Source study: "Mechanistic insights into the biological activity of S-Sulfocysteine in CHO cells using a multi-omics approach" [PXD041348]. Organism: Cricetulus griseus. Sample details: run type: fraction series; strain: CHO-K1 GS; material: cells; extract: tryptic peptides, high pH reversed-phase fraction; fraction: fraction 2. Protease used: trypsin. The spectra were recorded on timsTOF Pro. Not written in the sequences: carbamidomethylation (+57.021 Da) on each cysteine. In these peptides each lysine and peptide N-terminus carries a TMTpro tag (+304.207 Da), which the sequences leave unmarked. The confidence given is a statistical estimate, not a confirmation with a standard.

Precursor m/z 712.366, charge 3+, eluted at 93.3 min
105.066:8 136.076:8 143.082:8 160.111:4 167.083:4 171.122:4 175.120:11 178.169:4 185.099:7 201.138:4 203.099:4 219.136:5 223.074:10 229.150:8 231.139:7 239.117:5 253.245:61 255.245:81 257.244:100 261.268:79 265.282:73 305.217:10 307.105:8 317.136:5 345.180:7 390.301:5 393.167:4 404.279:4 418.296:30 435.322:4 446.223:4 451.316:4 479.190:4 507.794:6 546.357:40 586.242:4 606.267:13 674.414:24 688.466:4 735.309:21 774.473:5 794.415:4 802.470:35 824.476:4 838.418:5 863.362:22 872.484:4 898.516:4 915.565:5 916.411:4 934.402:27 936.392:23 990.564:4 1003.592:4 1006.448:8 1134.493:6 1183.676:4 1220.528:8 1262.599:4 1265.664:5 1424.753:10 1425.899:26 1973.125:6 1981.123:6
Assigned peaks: 175.12 y1 +R, 606.27 y5, 735.31 y6 +E, 863.36 y7 +Q, 934.40 y8 +A, 1220.53 y11 +SQA, 418.30 b1 +L, 546.36 b2 +Q, 674.41 b3 +Q, 802.47 b4 +Q, 915.57 b5 +L, 898.52 b5-NH3, 1183.68 b8-H2O, 390.30 a1, 774.47 a4
Best hit: LQQQLSQAAQECAAER
Assignment confidence: secure
Also possible: none
PTMs: only the fixed ones
Calculated monoisotopic mass: 2134.0762 Da
Intensity explained: 27%
Bond coverage: 10 of 15
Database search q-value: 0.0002
Measured neutral mass: 2134.076 Da